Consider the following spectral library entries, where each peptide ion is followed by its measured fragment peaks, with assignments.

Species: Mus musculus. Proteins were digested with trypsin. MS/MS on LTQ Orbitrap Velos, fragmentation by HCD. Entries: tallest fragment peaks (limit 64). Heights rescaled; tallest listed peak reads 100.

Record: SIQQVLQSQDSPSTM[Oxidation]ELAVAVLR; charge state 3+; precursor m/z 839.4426
101.071   56 <imm. Q>
110.072   22
120.081   22
131.118   17
133.086   61
136.076   18
173.129   100 <a2>
175.119   76 <y1>
201.124   20 <b2>
216.097   19 <int QS>
234.365   18
242.151   30 <int IQ>
257.124   76 <int QQ>
288.203   64 <y2>
311.172   24 <b3-H2O>
329.181   31 <b3>
339.165   29
457.242   59 <b4>
458.309   92 <y4>
478.157   20
556.310   60 <b5>
557.377   79 <y5>
628.413   100 <y6>
651.863   65 <y12²⁺>
741.499   98 <y7>
870.539   71 <y8>
1303.686   28
Est. probability: 99%